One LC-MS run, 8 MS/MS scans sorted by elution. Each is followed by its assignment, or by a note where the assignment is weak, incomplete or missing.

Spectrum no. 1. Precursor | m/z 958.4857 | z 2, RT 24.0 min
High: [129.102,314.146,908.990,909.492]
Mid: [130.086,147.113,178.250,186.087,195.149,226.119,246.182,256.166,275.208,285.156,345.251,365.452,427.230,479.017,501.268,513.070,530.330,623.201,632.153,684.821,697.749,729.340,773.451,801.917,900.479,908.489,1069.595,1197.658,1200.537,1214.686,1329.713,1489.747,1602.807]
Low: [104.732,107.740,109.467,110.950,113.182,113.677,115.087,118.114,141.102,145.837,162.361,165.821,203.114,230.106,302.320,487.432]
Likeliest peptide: ANQLC(cam)DQQK(cam)GSVANVVK, 0.75
Peak labels:
314.146: b3
129.102: y1-18
773.451: y8
246.182: y2
1489.747: y13
427.230: b4
186.087: b2
530.330: y5
147.113: y1
801.917: y14^2+
345.251: y3
1329.713: y12
1197.658: y11-17
1069.595: y10-17
130.086: y1-17
285.156: internal VAN
1200.537: b10
1214.686: y11
729.340: b13^2+
684.821: b12-18^2+

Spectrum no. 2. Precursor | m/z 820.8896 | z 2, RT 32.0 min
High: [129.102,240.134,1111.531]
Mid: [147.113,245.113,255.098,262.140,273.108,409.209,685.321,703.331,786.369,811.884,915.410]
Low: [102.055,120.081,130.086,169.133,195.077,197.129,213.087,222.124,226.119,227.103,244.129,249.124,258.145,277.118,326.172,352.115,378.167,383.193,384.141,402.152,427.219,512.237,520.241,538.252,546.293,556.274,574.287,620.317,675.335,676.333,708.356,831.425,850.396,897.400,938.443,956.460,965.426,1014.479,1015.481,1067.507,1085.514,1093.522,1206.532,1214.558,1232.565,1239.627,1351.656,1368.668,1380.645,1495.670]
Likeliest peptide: E(me)EEKPVETFEFDK, 0.45 / EE(me)EKPVETFEFDK, 0.45
The doubt is over which residue is modified.
Peak labels for the leading candidate:
1111.531: y9
129.102: y1-18
240.134: internal EK-18
255.098: b2-18
245.113: a2
273.108: b2
409.209: y3
262.140: y2
703.331: internal PVETFE
811.884: parent-18^2+
786.369: y6
915.410: y7
147.113: y1
685.321: y5
538.252: y4
326.172: internal PVE
102.055: imm(E)
1239.627: y10
1093.522: y9-18
258.145: internal EK
120.081: imm(F)
620.317: y10^2+
556.274: y9^2+
402.152: b3
427.219: internal PVET
1368.668: y11
130.086: y1-17
384.141: b3-18
1015.481: y8 13C
1014.479: y8
574.287: internal PVETF
277.118: internal FE
378.167: internal ETF
169.133: internal PV-28
520.241: y4-18
197.129: internal PV
1232.565: b10
897.400: y7-18
708.356: b6-18
249.124: internal TF
244.129: y2-18
956.460: b8
1214.558: b10-18
938.443: b8-18
1085.514: b9-18
512.237: b4-18

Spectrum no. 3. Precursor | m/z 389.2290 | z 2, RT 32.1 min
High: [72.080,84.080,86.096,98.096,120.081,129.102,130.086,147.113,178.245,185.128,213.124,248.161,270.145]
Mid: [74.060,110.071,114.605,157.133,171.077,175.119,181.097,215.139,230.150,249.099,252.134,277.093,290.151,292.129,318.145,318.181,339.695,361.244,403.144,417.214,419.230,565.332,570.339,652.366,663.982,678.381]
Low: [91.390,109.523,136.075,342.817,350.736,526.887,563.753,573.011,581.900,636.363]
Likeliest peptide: (+26)-VSGFITK, 0.90
Calculated monoisotopic mass: 776.4432 Da; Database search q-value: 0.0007; Order taken from the database: none
Peak labels:
129.102: y1-18
185.128: a2
98.096: a1
248.161: y2
147.113: y1
86.096: imm(L/I)
72.080: imm(V)
130.086: y1-17
84.080: imm(K-17)
270.145: b3
213.124: b2
120.081: imm(F)
417.214: b4
252.134: b3-18
565.332: y5
215.139: internal IT
230.150: y2-18
74.060: imm(T)
361.244: y3
652.366: y6
318.181: internal GFI
292.129: internal SGF
419.230: internal GFIT

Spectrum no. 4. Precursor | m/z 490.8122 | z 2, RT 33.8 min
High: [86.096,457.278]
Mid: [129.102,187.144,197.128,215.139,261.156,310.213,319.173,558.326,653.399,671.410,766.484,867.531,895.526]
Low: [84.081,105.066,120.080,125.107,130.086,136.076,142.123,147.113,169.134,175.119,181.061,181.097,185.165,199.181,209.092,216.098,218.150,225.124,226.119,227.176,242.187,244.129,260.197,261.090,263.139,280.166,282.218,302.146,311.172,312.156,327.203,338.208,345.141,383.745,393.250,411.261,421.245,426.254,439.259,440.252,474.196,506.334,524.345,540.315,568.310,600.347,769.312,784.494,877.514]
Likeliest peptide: ITLLT(-h2o)PVNK, 0.45 / IT(-h2o)LLTPVNK, 0.05 / LT(-h2o)LLTPVNK, 0.05
Peak labels for the leading candidate:
86.096: imm(L/I)
457.278: y4
129.102: y1-18
197.128: b2-18
187.144: a2
653.399: y6
867.531: y8
261.156: y2
766.484: y7
215.139: b2
310.213: b3-18
440.252: y4-17
147.113: y1
540.315: y5
311.172: internal PVN
244.129: y2-17
84.081: imm(K-17)
181.097: internal T(-h2o)P
524.345: b5
411.261: internal TLLT(-h2o)
130.086: y1-17
506.334: b5-18
383.745: y7^2+
327.203: y6^2+
280.166: internal T(-h2o)PV
199.181: internal LL-28
393.250: internal LT(-h2o)PV
227.176: internal LL

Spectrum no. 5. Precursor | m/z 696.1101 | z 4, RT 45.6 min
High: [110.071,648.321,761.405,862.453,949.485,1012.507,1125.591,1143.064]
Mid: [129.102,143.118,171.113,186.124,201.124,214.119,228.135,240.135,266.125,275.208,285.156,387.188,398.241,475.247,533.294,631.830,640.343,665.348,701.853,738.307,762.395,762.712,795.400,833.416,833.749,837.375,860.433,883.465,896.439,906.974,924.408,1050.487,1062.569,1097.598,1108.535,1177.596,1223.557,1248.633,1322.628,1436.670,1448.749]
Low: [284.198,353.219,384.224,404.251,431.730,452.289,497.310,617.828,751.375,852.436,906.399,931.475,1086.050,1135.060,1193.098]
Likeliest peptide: none found

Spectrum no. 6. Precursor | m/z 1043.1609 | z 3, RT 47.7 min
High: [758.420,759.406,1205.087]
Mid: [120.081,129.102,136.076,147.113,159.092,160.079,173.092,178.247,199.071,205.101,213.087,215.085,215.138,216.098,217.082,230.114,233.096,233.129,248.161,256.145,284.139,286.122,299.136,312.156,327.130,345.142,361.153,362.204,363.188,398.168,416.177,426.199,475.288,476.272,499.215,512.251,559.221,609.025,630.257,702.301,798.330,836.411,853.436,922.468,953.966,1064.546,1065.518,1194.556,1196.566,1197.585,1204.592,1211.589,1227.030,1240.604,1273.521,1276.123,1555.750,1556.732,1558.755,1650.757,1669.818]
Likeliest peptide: MTAGSEAAPDVNNSLIKDDFEYPWIN(deam)TK, 0.85
Elemental formula: C138H207N33O48S; Calculated monoisotopic mass: 3126.4492 Da; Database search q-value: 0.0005; Order taken from the database: M1-T2, A3-G4, S5-E6, P9-L15, K17-E21, P23-W24
Peak labels:
759.406: y6
1205.087: y20^2+
1556.732: y12
248.161: y2
215.085: b2-18
136.076: imm(Y)
129.102: y1-18
284.139: internal PW
286.122: b3-18
233.096: b2
1240.604: y21^2+
476.272: y4
512.251: internal PWIN(deam)
213.087: internal PD
147.113: y1
205.101: a2
922.468: y7
1196.566: y20-17^2+
120.081: imm(F)
1276.123: y22^2+
345.142: internal AGSE
559.221: b6-18
363.188: y3
312.156: internal PDV
217.082: internal SE
630.257: b7-18
230.114: internal TAG
1669.818: y13
426.199: internal PDVN
361.153: b4
216.098: internal AGS
173.092: y3-18^2+
199.071: internal SE-18
256.145: internal PW-28
159.092: imm(W)

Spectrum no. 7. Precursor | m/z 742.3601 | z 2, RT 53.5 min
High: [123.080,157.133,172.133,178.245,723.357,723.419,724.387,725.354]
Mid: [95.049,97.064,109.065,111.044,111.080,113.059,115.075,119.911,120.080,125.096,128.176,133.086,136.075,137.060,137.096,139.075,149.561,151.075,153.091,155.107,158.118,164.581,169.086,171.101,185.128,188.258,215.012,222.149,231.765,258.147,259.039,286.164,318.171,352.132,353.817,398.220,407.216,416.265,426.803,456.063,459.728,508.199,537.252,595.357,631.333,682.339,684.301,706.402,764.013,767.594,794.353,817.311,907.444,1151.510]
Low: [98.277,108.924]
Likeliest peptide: AIFDELEQMMQK as its M+1 isotope, 0.50
Peak labels:
157.133: a2
1151.510: y9
120.080: imm(F)
794.353: y6
185.128: b2
258.147: y2-17
537.252: y4
907.444: y7

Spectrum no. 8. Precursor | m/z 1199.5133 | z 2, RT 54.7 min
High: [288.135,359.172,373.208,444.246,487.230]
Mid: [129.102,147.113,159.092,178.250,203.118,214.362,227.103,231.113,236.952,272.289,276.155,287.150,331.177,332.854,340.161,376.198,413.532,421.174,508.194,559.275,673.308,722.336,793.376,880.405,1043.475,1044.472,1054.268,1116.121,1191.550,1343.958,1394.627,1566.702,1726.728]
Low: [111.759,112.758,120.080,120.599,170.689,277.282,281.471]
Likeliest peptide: (+26)-FGGAQWC(cam)GNGFFYSAYDAPEK, 0.90
Calculated monoisotopic mass: 2397.0161 Da; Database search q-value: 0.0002; Order taken from the database: F1-G2, C7-N9, G10-F12
Peak labels:
288.135: b3
373.208: y3
487.230: b5
359.172: b4
444.246: y4
673.308: b6
880.405: y8
331.177: a4
231.113: b2
559.275: y5
722.336: y6
1044.472: y9 13C
203.118: a2
1043.475: y9
147.113: y1
1394.627: y12
793.376: y7
159.092: imm(W)
421.174: internal AYDA
276.155: y2
129.102: y1-18
227.103: internal PE
120.080: imm(F)

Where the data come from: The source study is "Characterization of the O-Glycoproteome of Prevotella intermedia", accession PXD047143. Organism: Prevotella intermedia ATCC 25611 = DSM 20706. Experimental condition: strain: ATCC 25611. Proteolytic enzyme: trypsin. Tandem mass spectra were obtained on Orbitrap Fusion Lumos.